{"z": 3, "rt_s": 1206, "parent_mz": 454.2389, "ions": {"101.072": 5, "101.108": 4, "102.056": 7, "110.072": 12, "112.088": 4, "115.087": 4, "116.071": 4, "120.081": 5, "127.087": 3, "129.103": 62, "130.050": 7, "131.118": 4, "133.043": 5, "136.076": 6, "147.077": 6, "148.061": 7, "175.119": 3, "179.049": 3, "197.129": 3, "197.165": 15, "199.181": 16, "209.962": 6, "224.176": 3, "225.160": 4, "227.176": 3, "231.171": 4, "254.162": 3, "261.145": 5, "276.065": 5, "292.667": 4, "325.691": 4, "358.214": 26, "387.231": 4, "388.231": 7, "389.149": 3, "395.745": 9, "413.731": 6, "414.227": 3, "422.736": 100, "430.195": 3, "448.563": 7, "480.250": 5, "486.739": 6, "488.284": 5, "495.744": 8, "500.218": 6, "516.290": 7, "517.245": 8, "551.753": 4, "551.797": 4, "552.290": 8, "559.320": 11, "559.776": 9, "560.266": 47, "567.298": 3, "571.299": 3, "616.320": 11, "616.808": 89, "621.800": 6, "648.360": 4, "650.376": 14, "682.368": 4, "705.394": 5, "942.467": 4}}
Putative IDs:
1) KLC(+57.02)DERAARLE (prob. 99%)
Elemental formula: C55H97N19O19S; Calculated mass: 1359.6929 Da; Matched intensity: 57%; Cleavages seen: 9 of 10; Precursor neutral mass: 1359.695 Da; Stretches of unproven order: A8-R9
Identified fragments: 101.108 a1, 102.056 immonium E, 112.088 immonium R-NH3, 130.050 y1-H2O, 133.043 immonium C(cam), 148.061 y1, 224.176 b2-H2O, 225.160 b2-NH3, 261.145 y2, 276.065 internal C(+57.02)D, 358.214 y6++, 389.149 internal LC(+57.02)D, 413.731 y7-H2O++, 414.227 y7-NH3++, 422.736 y7++, 448.563 precursor-NH3+++, 480.250 y8++, 488.284 y4, 500.218 b4-NH3, 517.245 b4, 551.753 y9-NH3++, 559.320 y5, 560.266 y9++, 616.808 y10++, 942.467 y8-NH3

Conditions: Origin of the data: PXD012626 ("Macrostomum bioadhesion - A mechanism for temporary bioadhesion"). Sample source (organism): Macrostomum lignano. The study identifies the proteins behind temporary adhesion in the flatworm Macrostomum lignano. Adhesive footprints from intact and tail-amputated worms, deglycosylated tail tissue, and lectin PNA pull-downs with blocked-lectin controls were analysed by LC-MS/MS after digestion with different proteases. Conditions of this sample: strain: DV1; material: tail tissue; extract: deglycosylated. The protease here was Lys-N. Instrument: Q Exactive (fragmentation by HCD).